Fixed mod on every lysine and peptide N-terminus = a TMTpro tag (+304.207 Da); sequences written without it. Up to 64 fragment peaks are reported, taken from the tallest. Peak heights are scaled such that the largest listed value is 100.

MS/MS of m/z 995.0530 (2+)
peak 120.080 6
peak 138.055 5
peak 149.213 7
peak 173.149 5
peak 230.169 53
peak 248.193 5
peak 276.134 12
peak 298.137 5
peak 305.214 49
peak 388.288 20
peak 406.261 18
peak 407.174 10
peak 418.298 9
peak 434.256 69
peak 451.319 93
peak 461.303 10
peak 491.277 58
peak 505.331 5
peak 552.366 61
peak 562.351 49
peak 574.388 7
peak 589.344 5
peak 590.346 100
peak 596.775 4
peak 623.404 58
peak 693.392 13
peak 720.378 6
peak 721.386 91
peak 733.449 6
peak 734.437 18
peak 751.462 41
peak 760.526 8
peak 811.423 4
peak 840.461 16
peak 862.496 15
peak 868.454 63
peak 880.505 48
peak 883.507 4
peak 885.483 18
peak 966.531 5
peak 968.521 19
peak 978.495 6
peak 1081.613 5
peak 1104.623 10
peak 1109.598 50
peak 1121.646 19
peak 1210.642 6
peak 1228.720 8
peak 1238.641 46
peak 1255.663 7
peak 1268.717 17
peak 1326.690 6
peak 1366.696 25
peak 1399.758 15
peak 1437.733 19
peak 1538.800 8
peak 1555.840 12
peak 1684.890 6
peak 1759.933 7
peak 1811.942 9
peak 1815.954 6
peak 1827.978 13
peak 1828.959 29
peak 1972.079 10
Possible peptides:
1) EGVMFQIEQATK: 0.99
Elemental formula: C76[13C]14H147N17[15N]4O26S
Backbone bonds with an ion: 10 of 11
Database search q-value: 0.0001
Organism: Mus musculus
Fragment annotation:
peak 120.080 6 = imm. F
peak 138.055 5 = unknown
peak 149.213 7 = unknown
peak 173.149 5 = unknown
peak 230.169 53 = unknown
peak 248.193 5 = unknown
peak 276.134 12 = internal-FQ
peak 298.137 5 = unknown
peak 305.214 49 = intact tag
peak 388.288 20 = unknown
peak 406.261 18 = a1
peak 407.174 10 = internal-MFQ
peak 418.298 9 = unknown
peak 434.256 69 = b1
peak 451.319 93 = y1
peak 461.303 10 = unknown
peak 491.277 58 = b2
peak 505.331 5 = unknown
peak 552.366 61 = y2
peak 562.351 49 = a3
peak 574.388 7 = unknown
peak 589.344 5 = unknown
peak 590.346 100 = b3
peak 596.775 4 = unknown
peak 623.404 58 = y3
peak 693.392 13 = a4
peak 720.378 6 = unknown
peak 721.386 91 = b4
peak 733.449 6 = y4-18
peak 734.437 18 = y4-17
peak 751.462 41 = y4
peak 760.526 8 = unknown
peak 811.423 4 = unknown
peak 840.461 16 = a5
peak 862.496 15 = y5-18
peak 868.454 63 = b5
peak 880.505 48 = y5
peak 883.507 4 = unknown
peak 885.483 18 = unknown
peak 966.531 5 = unknown
peak 968.521 19 = unknown
peak 978.495 6 = b6-18
peak 1081.613 5 = unknown
peak 1104.623 10 = y7-17
peak 1109.598 50 = b7
peak 1121.646 19 = y7
peak 1210.642 6 = a8
peak 1228.720 8 = unknown
peak 1238.641 46 = b8
peak 1255.663 7 = unknown
peak 1268.717 17 = y8
peak 1326.690 6 = unknown
peak 1366.696 25 = b9
peak 1399.758 15 = y9
peak 1437.733 19 = b10
peak 1538.800 8 = unknown
peak 1555.840 12 = y11
peak 1684.890 6 = unknown
peak 1759.933 7 = unknown
peak 1811.942 9 = unknown
peak 1815.954 6 = unknown
peak 1827.978 13 = unknown
peak 1828.959 29 = unknown
peak 1972.079 10 = unknown

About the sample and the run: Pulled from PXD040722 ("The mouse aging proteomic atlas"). Species: Mus musculus. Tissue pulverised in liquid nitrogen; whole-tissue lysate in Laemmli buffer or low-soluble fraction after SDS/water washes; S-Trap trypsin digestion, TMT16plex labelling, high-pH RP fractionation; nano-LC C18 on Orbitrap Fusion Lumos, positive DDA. The sample: strain: C57BL/6J; genotype: wild type; mixed in run: ages 6, 15, 24 and 30 months. Proteolysis was carried out with trypsin. For these measurements the instrument was Orbitrap Fusion Lumos.